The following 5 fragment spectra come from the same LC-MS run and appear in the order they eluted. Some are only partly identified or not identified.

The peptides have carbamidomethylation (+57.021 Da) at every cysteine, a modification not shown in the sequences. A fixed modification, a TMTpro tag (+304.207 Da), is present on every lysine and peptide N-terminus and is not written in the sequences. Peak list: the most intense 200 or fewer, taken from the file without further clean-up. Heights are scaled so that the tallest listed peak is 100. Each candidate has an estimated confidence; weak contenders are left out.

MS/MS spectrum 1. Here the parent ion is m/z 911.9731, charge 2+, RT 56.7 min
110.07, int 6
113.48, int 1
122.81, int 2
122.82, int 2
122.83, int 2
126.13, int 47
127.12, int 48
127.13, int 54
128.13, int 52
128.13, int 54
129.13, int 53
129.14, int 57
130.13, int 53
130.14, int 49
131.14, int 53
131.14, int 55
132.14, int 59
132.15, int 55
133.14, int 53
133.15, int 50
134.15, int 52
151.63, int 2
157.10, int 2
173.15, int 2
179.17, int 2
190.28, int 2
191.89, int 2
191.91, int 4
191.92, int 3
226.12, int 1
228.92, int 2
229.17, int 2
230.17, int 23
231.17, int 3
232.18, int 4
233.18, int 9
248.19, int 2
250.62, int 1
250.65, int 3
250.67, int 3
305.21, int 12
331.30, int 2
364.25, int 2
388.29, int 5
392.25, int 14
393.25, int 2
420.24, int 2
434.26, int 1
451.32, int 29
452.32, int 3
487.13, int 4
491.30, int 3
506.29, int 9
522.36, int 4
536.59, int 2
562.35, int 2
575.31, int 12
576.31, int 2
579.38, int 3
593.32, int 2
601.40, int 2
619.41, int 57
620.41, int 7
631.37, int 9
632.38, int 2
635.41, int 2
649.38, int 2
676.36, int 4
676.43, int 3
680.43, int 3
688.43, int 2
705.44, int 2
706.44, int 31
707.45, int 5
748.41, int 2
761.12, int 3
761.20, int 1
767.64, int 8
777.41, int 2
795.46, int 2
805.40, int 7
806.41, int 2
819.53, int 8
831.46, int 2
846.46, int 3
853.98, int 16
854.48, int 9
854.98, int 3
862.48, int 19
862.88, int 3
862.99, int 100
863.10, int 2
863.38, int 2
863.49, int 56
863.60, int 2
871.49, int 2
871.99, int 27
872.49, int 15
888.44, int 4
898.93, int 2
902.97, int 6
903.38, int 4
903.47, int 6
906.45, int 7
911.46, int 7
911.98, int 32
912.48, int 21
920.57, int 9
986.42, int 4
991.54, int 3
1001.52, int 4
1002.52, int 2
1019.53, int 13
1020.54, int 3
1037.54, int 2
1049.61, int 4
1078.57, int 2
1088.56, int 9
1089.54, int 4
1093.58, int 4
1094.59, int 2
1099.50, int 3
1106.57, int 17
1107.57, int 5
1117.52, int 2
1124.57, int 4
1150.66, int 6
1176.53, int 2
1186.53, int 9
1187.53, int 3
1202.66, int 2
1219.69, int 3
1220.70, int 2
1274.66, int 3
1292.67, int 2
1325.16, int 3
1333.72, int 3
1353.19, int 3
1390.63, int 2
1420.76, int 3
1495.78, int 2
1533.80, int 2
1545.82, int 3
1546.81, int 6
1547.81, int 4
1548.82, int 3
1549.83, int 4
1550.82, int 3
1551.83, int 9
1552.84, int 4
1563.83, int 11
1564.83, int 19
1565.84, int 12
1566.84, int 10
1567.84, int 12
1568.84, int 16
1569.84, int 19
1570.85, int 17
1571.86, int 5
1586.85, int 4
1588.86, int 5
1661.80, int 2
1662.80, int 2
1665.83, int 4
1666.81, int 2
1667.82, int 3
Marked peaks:
mz,ion
451.32,y1+ +K
522.36,y2+ +A
619.41,y3+ +P
706.44,y4+ +S
819.53,y5+ +L
920.57,y6+ +T
1049.61,y7+ +E
1150.66,y8+ +T
392.25,b1+ +S
506.29,b2+ +N
903.38,b5+ +S(ph)TE
1117.52,b7+ +TL
601.40,y3-H2O+
688.43,y4-H2O+
1219.69,y9-H3PO4+
1333.72,y10-H3PO4+
575.31,b3-H3PO4+
676.36,b4-H3PO4+
805.40,b5-H3PO4+
906.45,b6-H3PO4+
986.42,b6-H2O+
1019.53,b7-H3PO4+
1099.50,b7-H2O+
1106.57,b8-H3PO4+
1186.53,b8-H2O+
1274.66,b10-H3PO4+
364.25,a1+
862.99,precursor-H3PO4++
902.97,precursor-H2O++
911.98,precursor++
305.21,cleaved tag
126.13,tag reporter
127.12,tag reporter
127.13,tag reporter
128.13,tag reporter
128.13,tag reporter
129.13,tag reporter
129.14,tag reporter
130.13,tag reporter
130.14,tag reporter
131.14,tag reporter
131.14,tag reporter
132.14,tag reporter
132.15,tag reporter
133.14,tag reporter
133.15,tag reporter
134.15,tag reporter
393.25,b1+ 13C
452.32,y1+ 13C
576.31,b3-H3PO4+ 13C
620.41,y3+ 13C
707.45,y4+ 13C
806.41,b5-H3PO4+ 13C
863.49,precursor-H3PO4++ 13C
903.47,precursor-H2O++ 13C
912.48,precursor++ 13C
1020.54,b7-H3PO4+ 13C
1107.57,b8-H3PO4+ 13C
1187.53,b8-H2O+ 13C
1220.70,y9-H3PO4+ 13C
Assignment: SNS(ph)TETLSPAK
Estimated confidence: good, 85%
Other possibilities: SNST(ph)ETLSPAK [speculative, 15%]
Modified residues: phosphorylation on S3
Formula: C62[13C]14H130N15[15N]4O29P
Theoretical neutral mass: 1821.9371 Da
Error: -3.0 ppm

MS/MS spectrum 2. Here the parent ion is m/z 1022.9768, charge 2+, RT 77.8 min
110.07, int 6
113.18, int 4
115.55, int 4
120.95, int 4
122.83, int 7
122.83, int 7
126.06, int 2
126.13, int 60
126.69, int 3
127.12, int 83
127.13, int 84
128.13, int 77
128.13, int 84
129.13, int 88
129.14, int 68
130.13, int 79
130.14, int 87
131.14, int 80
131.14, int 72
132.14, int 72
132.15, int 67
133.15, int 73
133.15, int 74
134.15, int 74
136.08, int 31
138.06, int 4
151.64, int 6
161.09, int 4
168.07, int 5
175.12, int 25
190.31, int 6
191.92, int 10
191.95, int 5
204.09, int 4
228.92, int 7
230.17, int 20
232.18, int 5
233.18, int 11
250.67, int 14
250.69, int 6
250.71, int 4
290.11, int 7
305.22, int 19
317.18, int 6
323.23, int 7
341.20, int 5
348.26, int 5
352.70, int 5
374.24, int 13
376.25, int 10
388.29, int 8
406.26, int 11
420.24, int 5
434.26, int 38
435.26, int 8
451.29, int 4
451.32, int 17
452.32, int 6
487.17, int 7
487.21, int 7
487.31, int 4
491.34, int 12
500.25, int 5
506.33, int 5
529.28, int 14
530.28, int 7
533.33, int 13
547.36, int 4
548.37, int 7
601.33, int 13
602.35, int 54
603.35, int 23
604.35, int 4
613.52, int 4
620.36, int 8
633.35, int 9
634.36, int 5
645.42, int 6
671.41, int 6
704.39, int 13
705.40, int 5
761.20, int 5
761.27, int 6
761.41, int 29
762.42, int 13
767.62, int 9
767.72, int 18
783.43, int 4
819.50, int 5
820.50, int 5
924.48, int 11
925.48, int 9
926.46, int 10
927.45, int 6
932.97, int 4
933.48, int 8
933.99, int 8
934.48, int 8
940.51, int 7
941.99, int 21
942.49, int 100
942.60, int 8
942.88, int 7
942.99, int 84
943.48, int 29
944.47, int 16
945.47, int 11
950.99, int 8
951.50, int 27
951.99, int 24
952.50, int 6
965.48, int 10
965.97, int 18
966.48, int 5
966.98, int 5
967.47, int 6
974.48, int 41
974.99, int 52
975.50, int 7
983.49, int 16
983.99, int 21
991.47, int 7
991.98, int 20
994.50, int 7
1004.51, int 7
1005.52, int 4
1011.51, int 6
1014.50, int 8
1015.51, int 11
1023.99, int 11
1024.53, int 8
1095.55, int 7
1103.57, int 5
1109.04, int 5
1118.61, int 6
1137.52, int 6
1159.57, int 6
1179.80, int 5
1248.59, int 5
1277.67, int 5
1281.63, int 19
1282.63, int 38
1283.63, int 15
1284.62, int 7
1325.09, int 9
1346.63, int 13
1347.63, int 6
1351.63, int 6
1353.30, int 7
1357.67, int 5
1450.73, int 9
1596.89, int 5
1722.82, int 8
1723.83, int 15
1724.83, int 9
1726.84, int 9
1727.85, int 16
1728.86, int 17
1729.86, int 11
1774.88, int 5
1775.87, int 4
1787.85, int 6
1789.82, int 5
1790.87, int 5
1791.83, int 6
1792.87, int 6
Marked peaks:
mz,ion
175.12,y1+ +R
601.33,y5+
1014.50,y9+
434.26,b1+ +E
533.33,b2+ +V
620.36,b3+ +S
602.35,b3-H2O+
1004.51,b7-H3PO4+
1346.63,b10-H3PO4+
406.26,a1+
305.22,cleaved tag
126.13,tag reporter
127.12,tag reporter
127.13,tag reporter
128.13,tag reporter
128.13,tag reporter
129.13,tag reporter
129.14,tag reporter
130.13,tag reporter
130.14,tag reporter
131.14,tag reporter
131.14,tag reporter
132.14,tag reporter
132.15,tag reporter
133.15,tag reporter
133.15,tag reporter
134.15,tag reporter
435.26,b1+ 13C
603.35,b3-H2O+ 13C
604.35,b3-H2O+ 13C2
1005.52,b7-H3PO4+ 13C
1347.63,b10-H3PO4+ 13C
Assignment: EVSPM(ox)S(ph)APNMPSIER
Estimated confidence: tentative, 60%
Other possibilities: EVS(ph)PM(ox)SAPNMPSIER [speculative, 35%]

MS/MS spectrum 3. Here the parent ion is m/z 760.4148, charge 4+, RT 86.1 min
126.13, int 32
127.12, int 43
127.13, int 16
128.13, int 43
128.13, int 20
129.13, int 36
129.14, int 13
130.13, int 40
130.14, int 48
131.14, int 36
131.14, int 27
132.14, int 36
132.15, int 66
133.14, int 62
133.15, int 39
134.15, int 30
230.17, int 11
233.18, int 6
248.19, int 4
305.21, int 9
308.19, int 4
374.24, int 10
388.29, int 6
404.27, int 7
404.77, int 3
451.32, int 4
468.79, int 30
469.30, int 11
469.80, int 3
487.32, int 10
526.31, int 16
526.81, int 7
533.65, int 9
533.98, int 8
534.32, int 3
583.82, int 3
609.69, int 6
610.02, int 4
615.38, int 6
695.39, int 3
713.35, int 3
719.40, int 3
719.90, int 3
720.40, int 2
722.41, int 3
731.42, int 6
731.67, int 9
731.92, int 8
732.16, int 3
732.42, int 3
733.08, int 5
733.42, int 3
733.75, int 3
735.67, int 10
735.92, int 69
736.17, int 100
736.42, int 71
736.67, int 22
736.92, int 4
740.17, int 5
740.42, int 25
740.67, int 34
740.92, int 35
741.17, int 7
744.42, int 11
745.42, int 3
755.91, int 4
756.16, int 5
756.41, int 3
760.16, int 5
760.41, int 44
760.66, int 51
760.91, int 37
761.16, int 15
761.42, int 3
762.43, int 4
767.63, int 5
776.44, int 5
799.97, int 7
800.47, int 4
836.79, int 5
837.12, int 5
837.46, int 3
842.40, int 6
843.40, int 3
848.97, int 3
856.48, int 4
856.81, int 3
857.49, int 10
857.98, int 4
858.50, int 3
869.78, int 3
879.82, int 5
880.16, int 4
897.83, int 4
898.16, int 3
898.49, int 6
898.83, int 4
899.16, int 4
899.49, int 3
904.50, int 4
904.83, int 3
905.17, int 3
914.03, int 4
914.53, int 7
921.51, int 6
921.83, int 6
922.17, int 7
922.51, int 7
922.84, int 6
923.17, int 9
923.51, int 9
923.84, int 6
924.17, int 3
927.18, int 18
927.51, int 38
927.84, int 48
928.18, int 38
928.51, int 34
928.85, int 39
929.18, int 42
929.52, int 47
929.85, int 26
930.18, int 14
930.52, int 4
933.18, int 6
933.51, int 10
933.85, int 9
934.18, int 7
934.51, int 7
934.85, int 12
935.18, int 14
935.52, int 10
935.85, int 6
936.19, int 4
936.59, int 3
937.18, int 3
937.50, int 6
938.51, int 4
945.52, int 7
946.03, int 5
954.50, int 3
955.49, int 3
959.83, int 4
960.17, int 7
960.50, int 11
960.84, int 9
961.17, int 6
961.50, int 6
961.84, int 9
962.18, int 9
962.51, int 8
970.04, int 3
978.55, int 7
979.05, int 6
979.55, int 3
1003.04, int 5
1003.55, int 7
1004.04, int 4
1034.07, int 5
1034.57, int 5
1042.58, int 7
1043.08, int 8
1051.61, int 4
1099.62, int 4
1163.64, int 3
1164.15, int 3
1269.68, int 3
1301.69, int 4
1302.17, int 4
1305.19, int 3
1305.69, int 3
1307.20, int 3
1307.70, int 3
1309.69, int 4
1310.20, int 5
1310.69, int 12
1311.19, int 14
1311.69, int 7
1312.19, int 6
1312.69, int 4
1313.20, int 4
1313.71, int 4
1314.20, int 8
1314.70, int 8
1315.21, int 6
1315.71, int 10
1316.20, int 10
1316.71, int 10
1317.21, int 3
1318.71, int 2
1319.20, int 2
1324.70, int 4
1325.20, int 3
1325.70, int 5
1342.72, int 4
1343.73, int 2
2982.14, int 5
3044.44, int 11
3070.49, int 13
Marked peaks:
mz,ion
451.32,y1+ +K
404.27,y4++ +SLR
936.59,y5+ +E
468.79,y5++
1051.61,y6+ +D
526.31,y6++
583.82,y7++ +D
799.97,y8++ +K
533.65,y8+++
857.49,y9++ +D
914.03,y10++ +L
609.69,y10+++
978.55,y11++ +E
1042.58,y12++ +Q
695.39,y12+++
733.08,y13+++ +I
1163.64,y14++ +E
856.48,y16+++ +IQ
713.35,b3+ +S(ph)IQ
842.40,b4+ +E
955.49,b5+ +I
848.97,y9-NH3++
970.04,y11-NH3++
1034.07,y12-NH3++
487.32,b2-H3PO4+
615.38,b3-H3PO4+
744.42,b4-H3PO4+
1342.72,b9-H3PO4+
945.52,b11-H3PO4++
1003.04,b12-H3PO4++
735.92,precursor-H3PO4++++
755.91,precursor-H2O++++
756.16,precursor-NH3++++
760.41,precursor++++
305.21,cleaved tag
126.13,tag reporter
127.12,tag reporter
127.13,tag reporter
128.13,tag reporter
128.13,tag reporter
129.13,tag reporter
129.14,tag reporter
130.13,tag reporter
130.14,tag reporter
131.14,tag reporter
131.14,tag reporter
132.14,tag reporter
132.15,tag reporter
133.14,tag reporter
133.15,tag reporter
134.15,tag reporter
404.77,y4++ 13C
469.30,y5++ 13C
469.80,y5++ 13C2
526.81,y6++ 13C
533.98,y8+++ 13C
534.32,y8+++ 13C2
610.02,y10+++ 13C
733.42,y13+++ 13C
733.75,y13+++ 13C2
736.17,precursor-H3PO4++++ 13C
736.42,precursor-H3PO4++++ 13C2
736.67,precursor-H3PO4++++ 13C3
745.42,b4-H3PO4+ 13C
756.41,precursor-NH3++++ 13C
760.66,precursor++++ 13C
760.91,precursor++++ 13C2
761.16,precursor++++ 13C3
800.47,y8++ 13C
843.40,b4+ 13C
856.81,y16+++ 13C
914.53,y10++ 13C
946.03,b11-H3PO4++ 13C
979.05,y11++ 13C
979.55,y11++ 13C2
1003.55,b12-H3PO4++ 13C
1004.04,b12-H3PO4++ 13C2
1034.57,y12-NH3++ 13C
1043.08,y12++ 13C
1164.15,y14++ 13C
1343.73,b9-H3PO4+ 13C
Assignment: S(ph)IQEIQELDKDDESLRK
Estimated confidence: firm, 99%
Other possibilities: none close
Modified residues: phosphorylation on S1
Formula: C109[13C]21H220N27[15N]6O46P
Theoretical neutral mass: 3037.6154 Da
Error: +4.8 ppm

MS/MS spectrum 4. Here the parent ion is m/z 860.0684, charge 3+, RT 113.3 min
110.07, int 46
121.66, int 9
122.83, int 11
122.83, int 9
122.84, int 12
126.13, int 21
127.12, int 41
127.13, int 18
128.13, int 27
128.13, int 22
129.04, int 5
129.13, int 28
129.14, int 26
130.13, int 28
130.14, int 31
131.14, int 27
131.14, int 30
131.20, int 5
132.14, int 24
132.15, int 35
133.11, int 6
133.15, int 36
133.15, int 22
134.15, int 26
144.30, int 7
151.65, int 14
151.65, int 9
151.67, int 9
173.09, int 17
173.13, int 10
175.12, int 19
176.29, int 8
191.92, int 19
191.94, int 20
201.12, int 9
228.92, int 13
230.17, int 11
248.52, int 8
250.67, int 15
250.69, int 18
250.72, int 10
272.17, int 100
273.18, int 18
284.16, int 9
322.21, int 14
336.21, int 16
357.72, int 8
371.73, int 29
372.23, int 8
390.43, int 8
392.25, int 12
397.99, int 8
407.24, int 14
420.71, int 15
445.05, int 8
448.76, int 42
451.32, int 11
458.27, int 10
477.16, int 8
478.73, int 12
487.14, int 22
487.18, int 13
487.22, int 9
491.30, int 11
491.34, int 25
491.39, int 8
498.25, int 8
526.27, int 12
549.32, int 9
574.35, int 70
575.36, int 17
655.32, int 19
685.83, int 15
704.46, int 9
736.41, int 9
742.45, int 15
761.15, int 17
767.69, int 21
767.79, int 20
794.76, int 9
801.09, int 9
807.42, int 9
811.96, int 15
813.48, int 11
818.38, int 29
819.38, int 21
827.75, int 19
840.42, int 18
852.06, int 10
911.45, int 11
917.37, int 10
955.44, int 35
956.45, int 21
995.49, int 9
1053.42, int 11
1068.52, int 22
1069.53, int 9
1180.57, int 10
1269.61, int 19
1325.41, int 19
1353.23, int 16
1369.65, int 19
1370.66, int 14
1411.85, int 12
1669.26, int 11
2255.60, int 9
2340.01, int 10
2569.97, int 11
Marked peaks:
mz,ion
175.12,y1+ +R
272.17,y2+ +P
1053.42,y8+
392.25,b1+ +S
840.42,b5+
911.45,b6+ +A
526.27,y5-H3PO4+
655.32,y6-H3PO4+
818.38,y7-H3PO4+
955.44,y8-H3PO4+
1068.52,y9-H3PO4+
1369.65,y12-H3PO4+
574.35,b3-H3PO4+
742.45,b5-H3PO4+
813.48,b6-H3PO4+
110.07,Imm-H
126.13,tag reporter
127.12,tag reporter
127.13,tag reporter
128.13,tag reporter
128.13,tag reporter
129.13,tag reporter
129.14,tag reporter
130.13,tag reporter
130.14,tag reporter
131.14,tag reporter
131.14,tag reporter
132.14,tag reporter
132.15,tag reporter
133.15,tag reporter
133.15,tag reporter
134.15,tag reporter
273.18,y2+ 13C
575.36,b3-H3PO4+ 13C
819.38,y7-H3PO4+ 13C
956.45,y8-H3PO4+ 13C
1069.53,y9-H3PO4+ 13C
1370.66,y12-H3PO4+ 13C
Assignment: SLS(ph)PAATVTAELHYEQGS(ph)PR
Estimated confidence: firm, 98%
Other possibilities: none close
Modified residues: phosphorylation on S3 and phosphorylation on S18
Formula: C99[13C]7H171N27[15N]2O41P2
Theoretical neutral mass: 2577.1838 Da
Error: -0.2 ppm

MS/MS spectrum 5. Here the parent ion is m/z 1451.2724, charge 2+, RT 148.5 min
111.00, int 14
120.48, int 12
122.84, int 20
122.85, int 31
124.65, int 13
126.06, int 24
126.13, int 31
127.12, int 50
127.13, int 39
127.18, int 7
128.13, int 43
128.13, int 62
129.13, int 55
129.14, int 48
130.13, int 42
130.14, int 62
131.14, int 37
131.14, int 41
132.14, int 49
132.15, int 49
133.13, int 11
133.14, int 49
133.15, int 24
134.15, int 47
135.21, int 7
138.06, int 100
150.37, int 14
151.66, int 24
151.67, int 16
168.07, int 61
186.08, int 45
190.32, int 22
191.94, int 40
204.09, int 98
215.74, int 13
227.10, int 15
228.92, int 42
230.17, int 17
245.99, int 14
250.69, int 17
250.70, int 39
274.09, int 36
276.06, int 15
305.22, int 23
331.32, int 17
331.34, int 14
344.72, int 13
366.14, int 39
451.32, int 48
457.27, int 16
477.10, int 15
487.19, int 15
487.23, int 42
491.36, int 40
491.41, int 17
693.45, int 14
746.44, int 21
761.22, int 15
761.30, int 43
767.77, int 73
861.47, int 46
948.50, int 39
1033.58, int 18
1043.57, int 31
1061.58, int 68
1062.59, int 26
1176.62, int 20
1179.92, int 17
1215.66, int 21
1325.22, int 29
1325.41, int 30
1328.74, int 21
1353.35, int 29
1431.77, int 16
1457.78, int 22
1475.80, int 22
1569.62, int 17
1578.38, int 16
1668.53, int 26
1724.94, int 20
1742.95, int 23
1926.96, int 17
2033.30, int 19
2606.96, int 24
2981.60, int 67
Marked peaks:
mz,ion
451.32,y1+ +K
693.45,y3+ +LE
746.44,b5+
861.47,b6+ +D
948.50,b7+ +S
1061.58,b8+ +L
1215.66,b10+ +PG
1328.74,b11+ +I
1475.80,y11-H3PO4+
1742.95,y14-H3PO4+
1043.57,b8-H2O+
1033.58,a8+
305.22,cleaved tag
126.13,tag reporter
127.12,tag reporter
127.13,tag reporter
128.13,tag reporter
128.13,tag reporter
129.13,tag reporter
129.14,tag reporter
130.13,tag reporter
130.14,tag reporter
131.14,tag reporter
131.14,tag reporter
132.14,tag reporter
132.15,tag reporter
133.14,tag reporter
133.15,tag reporter
134.15,tag reporter
1062.59,b8+ 13C
Assignment: EAGALDSLPGIPLATSS(ph)EDLEK
Estimated confidence: tentative, 40%
Other possibilities: EAGALDSLPGIPLATS(ph)SEDLEK [speculative, 30%]; EAGALDSLPGIPLAT(ph)SSEDLEK [speculative, 20%]

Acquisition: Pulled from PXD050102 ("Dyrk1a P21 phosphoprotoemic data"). Sample organism: Mus musculus. Recorded for this sample: material: whole brain; time: postnatal day 21; extract: phosphopeptide immunoaffinity enrichment. Peptides were generated by digestion with trypsin. MS/MS on Orbitrap Fusion, fragmentation by HCD.